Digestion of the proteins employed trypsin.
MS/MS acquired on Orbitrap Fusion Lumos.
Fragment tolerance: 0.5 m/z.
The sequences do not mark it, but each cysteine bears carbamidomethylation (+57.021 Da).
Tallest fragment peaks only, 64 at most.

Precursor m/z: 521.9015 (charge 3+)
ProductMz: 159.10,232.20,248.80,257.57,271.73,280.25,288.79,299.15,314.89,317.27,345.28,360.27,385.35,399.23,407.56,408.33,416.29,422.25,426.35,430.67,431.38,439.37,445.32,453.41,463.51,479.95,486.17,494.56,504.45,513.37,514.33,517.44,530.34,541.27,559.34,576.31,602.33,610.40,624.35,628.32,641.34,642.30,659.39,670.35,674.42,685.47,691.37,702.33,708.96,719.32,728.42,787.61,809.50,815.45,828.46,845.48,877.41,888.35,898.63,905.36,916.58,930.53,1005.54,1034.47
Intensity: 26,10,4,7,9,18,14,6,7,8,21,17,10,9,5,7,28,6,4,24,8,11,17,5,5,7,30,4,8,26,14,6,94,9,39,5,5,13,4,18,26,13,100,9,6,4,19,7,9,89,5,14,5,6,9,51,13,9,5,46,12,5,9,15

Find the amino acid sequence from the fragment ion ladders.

Since the precursor at m/z 521.9015 has charge 3+, its neutral mass is 1562.683 Da.

The y ladder begins at 19.018 (water plus a proton) and is read from the C-terminus:
y2 232.20: +213.18 = a gap that may be G + R, or N + V (this step gives no order)
y3 345.28: +113.08 = L/I
y4 416.29: +71.01 = A
y5 530.34: +114.05 = N
y6 659.39: +129.05 = E
y7 845.48: +186.09 = W
y8 1005.54: +160.06 = C(+57.02)
Last y -> MH+ (whole peptide): 558.15 = unidentified residues

b series, N-terminal end first, starting from the mass of a proton (1.007):
b2 317.27: +316.26 = a gap that may be C(+57.02) + R (this step gives no order)
b3 445.32: +128.05 = K/Q
b4 559.34: +114.02 = N
b5 719.32: +159.98 = C(+57.02)
b6 905.36: +186.04 = W
b7 1034.47: +129.11 = E

Putting the steps together: [316.26 Da](K/Q)NCWENAL[213.18 Da]. This is not a full sequence. L is written for L/I.

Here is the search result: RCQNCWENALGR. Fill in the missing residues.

Gap 316.26 -> RC[+57.0215] (316.132)
Gap 213.18 -> GR (213.123)
Total: 1562.683 Da calculated, 1562.683 Da from the precursor.

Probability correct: 99%
Ion assignments: y2 = 232.20 | y3 = 345.28 | y4 = 416.29 | y5 = 530.34 | y6 = 659.39 | y7 = 845.48 | y8 = 1005.54 | y10 2+ = 624.35 | b2 = 317.27 | b3 = 445.32 | b4 = 559.34 | b4 2+ = 280.25 | b5 = 719.32 | b5 2+ = 360.27 | b6 = 905.36 | b6 2+ = 453.41 | b7 = 1034.47 | b9 2+ = 610.40 | y4-NH3 = 399.23 | y5-NH3 = 513.37 | y6-H2O = 641.34 | y7-NH3 = 828.46 | b2-H2O = 299.15 | b4-H2O = 541.27 | b5-NH3 = 702.33 | b6-NH3 = 888.35 | a5 = 691.37 | immonium W = 159.10 | y6-H2O isotope = 642.30